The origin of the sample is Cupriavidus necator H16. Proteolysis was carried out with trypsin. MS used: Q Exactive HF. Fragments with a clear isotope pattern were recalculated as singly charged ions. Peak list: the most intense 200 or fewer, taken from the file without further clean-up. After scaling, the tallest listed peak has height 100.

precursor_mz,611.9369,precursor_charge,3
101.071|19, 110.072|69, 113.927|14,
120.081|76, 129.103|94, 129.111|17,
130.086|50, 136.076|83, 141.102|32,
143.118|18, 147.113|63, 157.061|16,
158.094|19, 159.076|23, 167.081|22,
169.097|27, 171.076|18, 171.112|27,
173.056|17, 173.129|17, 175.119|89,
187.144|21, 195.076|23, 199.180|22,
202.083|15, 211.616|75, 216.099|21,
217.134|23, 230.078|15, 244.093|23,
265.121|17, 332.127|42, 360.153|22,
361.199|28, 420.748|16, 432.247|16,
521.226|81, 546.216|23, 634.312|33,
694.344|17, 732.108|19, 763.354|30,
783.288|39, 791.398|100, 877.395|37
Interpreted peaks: 147.113 y(1) +K, 432.247 y(4) +DAV, 694.344 y(6) +FD, 791.398 y(7) +P, 230.078 b(2) +ND, 783.288 b(7), 129.103 y(1)-H2O, 130.086 y(1)-NH3, 202.083 a(2), 110.072 H immonium, 120.081 F immonium
Rank 1: NDDTHAEIM[Oxidation]PFDDAVK
Chance of being right: 90%
Protein: Alanine--tRNA ligase (alaS, Q0K823); Position in protein: 623-638; Taxon: Cupriavidus necator